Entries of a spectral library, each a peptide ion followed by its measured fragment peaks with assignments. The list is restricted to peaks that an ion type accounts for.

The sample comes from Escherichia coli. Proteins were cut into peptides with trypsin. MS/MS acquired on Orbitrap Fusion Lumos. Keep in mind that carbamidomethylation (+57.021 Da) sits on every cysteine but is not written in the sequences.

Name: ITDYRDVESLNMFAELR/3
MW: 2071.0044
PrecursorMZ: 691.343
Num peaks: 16
175.119 45 y1
187.144 23 a2
215.139 22 b2
288.203 46 y2
488.282 75 y4
635.351 100 y5
766.391 50 y6
871.931 26 y14++
880.436 85 y7
929.443 31 y15++
979.968 28 y16++
992.469 30 b8
1061.490 32 b9-H2O
1079.500 46 b9
1192.585 18 b10
1306.626 20 b11
Est. probability: 99%